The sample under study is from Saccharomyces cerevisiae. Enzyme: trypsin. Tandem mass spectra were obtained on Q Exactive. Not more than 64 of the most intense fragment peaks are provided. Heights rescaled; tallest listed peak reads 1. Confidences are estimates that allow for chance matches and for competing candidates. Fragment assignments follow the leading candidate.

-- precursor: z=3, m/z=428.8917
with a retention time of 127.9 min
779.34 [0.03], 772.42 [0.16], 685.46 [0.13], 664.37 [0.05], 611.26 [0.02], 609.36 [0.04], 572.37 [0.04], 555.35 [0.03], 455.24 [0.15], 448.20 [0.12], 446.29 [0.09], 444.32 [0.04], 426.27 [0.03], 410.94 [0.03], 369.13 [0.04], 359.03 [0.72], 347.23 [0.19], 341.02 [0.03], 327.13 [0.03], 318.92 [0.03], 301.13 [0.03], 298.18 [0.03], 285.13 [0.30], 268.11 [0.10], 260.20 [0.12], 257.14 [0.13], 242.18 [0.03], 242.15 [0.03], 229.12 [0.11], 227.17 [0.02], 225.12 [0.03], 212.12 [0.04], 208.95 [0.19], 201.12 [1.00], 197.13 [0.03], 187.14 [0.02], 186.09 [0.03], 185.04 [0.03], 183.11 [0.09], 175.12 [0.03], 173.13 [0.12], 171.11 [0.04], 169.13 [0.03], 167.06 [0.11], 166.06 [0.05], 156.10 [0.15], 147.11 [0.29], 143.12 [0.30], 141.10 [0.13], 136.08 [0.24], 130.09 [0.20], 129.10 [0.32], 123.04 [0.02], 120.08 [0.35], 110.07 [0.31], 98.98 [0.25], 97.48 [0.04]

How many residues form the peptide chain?
Peptide length = 10 residues.

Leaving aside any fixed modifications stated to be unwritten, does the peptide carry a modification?
Nope.

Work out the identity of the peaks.
147.11 is y1+ +K; 260.20 is y2+ +L; 347.23 is y3+ +S; 446.29 is y4+ +V; 609.36 is y5+ +Y; 772.42 is y6+ +Y; 455.24 is y7++ +H; 229.12 is b2+ +DI; 129.10 is y1-H2O+; 130.09 is y1-NH3+; 242.18 is y2-H2O+; 201.12 is a2+; 257.14 is internal FH-CO; 285.13 is internal FH; 301.13 is internal HY; 327.13 is internal YY; 448.20 is internal FHY; 611.26 is internal FHYY; 110.07 is immonium H; 120.08 is immonium F; 136.08 is immonium Y

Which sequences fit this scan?
DIFHYYVSLK (secure, 99%)